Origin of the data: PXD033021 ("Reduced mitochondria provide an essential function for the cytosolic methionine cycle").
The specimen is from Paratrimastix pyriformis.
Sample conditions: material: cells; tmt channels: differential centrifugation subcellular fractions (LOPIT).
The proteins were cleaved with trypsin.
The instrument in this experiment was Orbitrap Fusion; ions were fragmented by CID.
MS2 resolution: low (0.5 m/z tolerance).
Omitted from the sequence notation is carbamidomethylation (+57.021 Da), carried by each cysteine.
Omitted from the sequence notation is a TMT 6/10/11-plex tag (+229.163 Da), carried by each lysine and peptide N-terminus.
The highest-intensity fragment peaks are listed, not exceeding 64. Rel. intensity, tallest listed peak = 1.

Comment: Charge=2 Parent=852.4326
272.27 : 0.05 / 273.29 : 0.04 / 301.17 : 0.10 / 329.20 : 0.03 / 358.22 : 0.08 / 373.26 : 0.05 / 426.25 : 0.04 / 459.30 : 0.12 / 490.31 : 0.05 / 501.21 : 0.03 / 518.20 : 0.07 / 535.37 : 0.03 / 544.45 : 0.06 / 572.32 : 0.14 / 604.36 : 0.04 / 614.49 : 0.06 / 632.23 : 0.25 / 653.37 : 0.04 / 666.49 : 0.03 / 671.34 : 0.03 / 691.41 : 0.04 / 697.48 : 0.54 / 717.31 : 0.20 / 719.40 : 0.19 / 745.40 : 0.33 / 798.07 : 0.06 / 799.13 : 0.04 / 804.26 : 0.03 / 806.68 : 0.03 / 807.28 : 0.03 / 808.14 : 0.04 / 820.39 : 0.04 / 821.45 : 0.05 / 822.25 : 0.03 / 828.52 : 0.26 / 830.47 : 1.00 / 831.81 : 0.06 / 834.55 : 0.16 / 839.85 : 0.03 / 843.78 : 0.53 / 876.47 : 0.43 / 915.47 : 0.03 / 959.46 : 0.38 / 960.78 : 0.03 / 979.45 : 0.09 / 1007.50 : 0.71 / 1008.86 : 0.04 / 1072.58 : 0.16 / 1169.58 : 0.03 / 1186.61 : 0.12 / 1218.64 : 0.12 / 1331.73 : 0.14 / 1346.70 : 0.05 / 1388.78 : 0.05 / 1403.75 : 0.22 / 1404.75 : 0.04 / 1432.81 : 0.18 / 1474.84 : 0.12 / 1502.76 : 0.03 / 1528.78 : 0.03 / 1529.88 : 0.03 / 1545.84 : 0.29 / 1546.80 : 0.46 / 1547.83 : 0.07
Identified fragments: 272.27 = y(2) +PR | 373.26 = y(3) +T | 697.48 = y(6) +PNI | 828.52 = y(7) +M | 959.46 = y(8) +M | 1072.58 = y(9) +I | 1186.61 = y(10) +N | 1346.70 = y(11) +C | 1403.75 = y(12) +G | 301.17 = b(1) +A | 358.22 = b(2) +G | 518.20 = b(3) +C | 632.23 = b(4) +N | 745.40 = b(5) +I | 876.47 = b(6) +M | 1007.50 = b(7) +M | 1218.64 = b(9) +PN | 1331.73 = b(10) +I | 1432.81 = b(11) +T | 1169.58 = y(10)-NH3 | 490.31 = a(3) | 604.36 = a(4) | 717.31 = a(5) | 979.45 = a(7) | 843.78 = p-H2O 2+
Ranked matches:
- AGCNIMMPNITPR [0.99]
Formula: C68[13C]4H123N20[15N]O20S3; Calculated mass: 1702.8520 Da; Matched intensity: 58%; Backbone bonds with an ion: 10 of 12; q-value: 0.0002; Protein: Hydrogenase maturase HydE (PAPYR_4383, M4QSW6); Protein's organism: Paratrimastix pyriformis